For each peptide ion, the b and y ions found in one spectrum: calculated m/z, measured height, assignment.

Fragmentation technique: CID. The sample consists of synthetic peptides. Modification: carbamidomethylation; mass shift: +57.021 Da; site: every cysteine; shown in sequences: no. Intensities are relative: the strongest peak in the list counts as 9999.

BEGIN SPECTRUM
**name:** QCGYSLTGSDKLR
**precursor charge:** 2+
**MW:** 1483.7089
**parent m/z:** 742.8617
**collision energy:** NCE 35
MZ | Rel. Int. | assignment
288.203 | 826 | y2
289.096 | 901 | b2
338.193 | 214 | y6^2+
346.118 | 547 | b3
388.717 | 399 | y7^2+
416.298 | 7016 | y3
445.259 | 184 | y8^2+
488.775 | 1147 | y9^2+
509.181 | 670 | b4
531.325 | 1118 | y4
570.306 | 739 | y10^2+
596.213 | 910 | b5
598.817 | 2795 | y11^2+
599.264 | 2795 | b11^2+
618.357 | 1241 | y5
675.378 | 8232 | y6
678.832 | 3091 | y12^2+
709.297 | 809 | b6
776.426 | 9999 | y7
810.345 | 547 | b7
867.367 | 166 | b8
889.510 | 3579 | y8
954.399 | 225 | b9
976.542 | 7040 | y9
1069.426 | 1477 | b10
1139.605 | 1034 | y10
1196.627 | 4687 | y11
1197.521 | 2546 | b11
1310.604 | 558 | b12
1356.658 | 139 | y12
END SPECTRUM

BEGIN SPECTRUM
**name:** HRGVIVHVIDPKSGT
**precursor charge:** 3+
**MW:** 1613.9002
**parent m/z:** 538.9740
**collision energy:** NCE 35
MZ | Rel. Int. | assignment
176.098 | 2 | b3^2+
177.087 | 9 | y2
225.632 | 14 | b4^2+
245.137 | 9 | y5^2+
264.119 | 15 | y3
282.174 | 55 | b5^2+
294.167 | 101 | b2
331.708 | 147 | b6^2+
351.189 | 39 | b3
392.214 | 159 | y4
400.238 | 4953 | b7^2+
449.772 | 4453 | b8^2+
450.257 | 2318 | b4
477.256 | 426 | y9^2+
489.267 | 8114 | y5
506.314 | 1474 | b9^2+
526.790 | 561 | y10^2+
563.828 | 9999 | b10^2+
583.332 | 49 | y11^2+
604.294 | 513 | y6
612.354 | 204 | b11^2+
661.377 | 78 | y13^2+
662.410 | 2269 | b6
676.401 | 452 | b12^2+
717.378 | 1982 | y7
739.428 | 49 | y14^2+
748.428 | 224 | b14^2+
799.469 | 387 | b7
816.446 | 1150 | y8
898.537 | 46 | b8
953.505 | 94 | y9
1011.621 | 65 | b9
1052.573 | 7 | y10
1126.648 | 288 | b10
1223.701 | 1 | b11
END SPECTRUM

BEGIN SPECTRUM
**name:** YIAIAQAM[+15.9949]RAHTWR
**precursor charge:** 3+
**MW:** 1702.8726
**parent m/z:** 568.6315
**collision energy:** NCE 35
MZ | Rel. Int. | assignment
175.119 | 218 | y1
181.103 | 35 | y2^2+
277.155 | 853 | b2
300.156 | 145 | y4^2+
335.675 | 17 | y5^2+
348.192 | 1304 | b3
361.198 | 108 | y2
413.725 | 177 | y6^2+
461.276 | 1002 | b4
462.246 | 288 | y3
487.243 | 316 | y7^2+
517.776 | 456 | b9^2+
532.313 | 533 | b5
553.295 | 469 | b10^2+
586.791 | 589 | y9^2+
599.305 | 186 | y4
621.824 | 148 | b11^2+
622.309 | 2328 | y10^2+
660.372 | 136 | b6
670.342 | 328 | y5
672.348 | 224 | b12^2+
678.851 | 1694 | y11^2+
714.370 | 9999 | y12^2+
731.409 | 283 | b7
765.388 | 345 | b13^2+
770.912 | 624 | y13^2+
826.443 | 35 | y6
878.444 | 105 | b8
973.478 | 40 | y7
1034.545 | 17 | b9
1105.582 | 5 | b10
1356.695 | 16 | y11
END SPECTRUM

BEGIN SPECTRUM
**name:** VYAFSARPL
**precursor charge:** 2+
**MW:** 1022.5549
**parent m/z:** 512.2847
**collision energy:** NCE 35
MZ | Rel. Int. | assignment
228.650 | 6 | y4^2+
229.155 | 2396 | y2
263.139 | 4443 | b2
272.166 | 2 | y5^2+
334.176 | 2732 | b3
345.700 | 47 | y6^2+
381.219 | 207 | y7^2+
385.256 | 880 | y3
398.211 | 175 | b7^2+
446.737 | 287 | b8^2+
456.293 | 2059 | y4
462.751 | 581 | y8^2+
481.245 | 1357 | b4
543.325 | 4406 | y5
568.277 | 449 | b5
639.314 | 431 | b6
690.393 | 4514 | y6
761.430 | 9999 | y7
795.415 | 3603 | b7
892.468 | 69 | b8
924.494 | 292 | y8
END SPECTRUM

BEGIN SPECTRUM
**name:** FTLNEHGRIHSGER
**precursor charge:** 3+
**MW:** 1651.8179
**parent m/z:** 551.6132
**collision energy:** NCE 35
MZ | Rel. Int. | assignment
175.119 | 252 | y1
181.095 | 10 | y3^2+
249.123 | 608 | b2
293.141 | 158 | y5^2+
304.162 | 27 | y2
349.683 | 28 | y6^2+
361.183 | 157 | y3
362.207 | 74 | b3
371.680 | 50 | b6^2+
400.190 | 34 | b7^2+
427.733 | 438 | y7^2+
448.215 | 804 | y4
456.244 | 1914 | y8^2+
476.250 | 191 | b4
478.241 | 417 | b8^2+
524.773 | 2580 | y9^2+
534.783 | 1312 | b9^2+
585.274 | 546 | y5
589.295 | 1811 | y10^2+
603.312 | 768 | b10^2+
605.293 | 328 | b5
646.316 | 4960 | y11^2+
646.828 | 4960 | b11^2+
675.339 | 93 | b12^2+
698.358 | 238 | y6
702.858 | 9999 | y12^2+
739.860 | 1053 | b13^2+
742.352 | 419 | b6
753.382 | 2459 | y13^2+
799.373 | 119 | b7
854.459 | 20 | y7
911.481 | 7 | y8
955.474 | 155 | b8
1048.540 | 10 | y9
1068.558 | 100 | b9
END SPECTRUM

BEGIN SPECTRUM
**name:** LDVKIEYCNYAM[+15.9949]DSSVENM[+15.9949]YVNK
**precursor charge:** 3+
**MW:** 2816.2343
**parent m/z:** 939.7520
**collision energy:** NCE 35
MZ | Rel. Int. | assignment
261.156 | 27 | y2
262.147 | 46 | y4^2+
285.186 | 10 | b5^2+
328.187 | 103 | b3
360.224 | 937 | y3
431.239 | 33 | b7^2+
456.282 | 332 | b4
457.208 | 176 | y7^2+
506.742 | 230 | y8^2+
511.255 | 64 | b8^2+
523.287 | 1880 | y4
550.258 | 235 | y9^2+
568.276 | 209 | b9^2+
569.366 | 674 | b5
593.774 | 260 | y10^2+
649.808 | 545 | b10^2+
670.323 | 1234 | y5
685.326 | 537 | b11^2+
698.408 | 2179 | b6
724.805 | 1032 | y12^2+
758.844 | 1080 | b12^2+
760.324 | 1053 | y13^2+
784.366 | 4877 | y6
816.358 | 2223 | b13^2+
841.855 | 688 | y14^2+
859.874 | 2619 | b14^2+
861.472 | 1886 | b7
898.877 | 1122 | y15^2+
903.390 | 2341 | b15^2+
913.408 | 9999 | y7
952.924 | 446 | b16^2+
978.892 | 1424 | y16^2+
1012.477 | 3803 | y8
1017.445 | 2600 | b17^2+
1021.502 | 1327 | b8
1060.424 | 2313 | y17^2+
1074.467 | 1097 | b18^2+
1099.509 | 3571 | y9
1124.945 | 341 | y18^2+
1135.545 | 1260 | b9
1147.984 | 2844 | b19^2+
1181.487 | 684 | y19^2+
1186.541 | 1893 | y10
1229.516 | 2763 | b20^2+
1245.535 | 451 | y20^2+
1295.069 | 191 | y21^2+
1298.609 | 1903 | b10
1301.568 | 2064 | y11
1336.072 | 3679 | b22^2+
1352.582 | 249 | y22^2+
1369.646 | 1276 | b11
1448.603 | 1050 | y12
1516.681 | 337 | b12
1519.640 | 841 | y13
1631.708 | 277 | b13
1682.704 | 41 | y14
1718.740 | 217 | b14
1796.747 | 48 | y15
1805.772 | 132 | b15
1904.840 | 86 | b16
1956.777 | 16 | y16
END SPECTRUM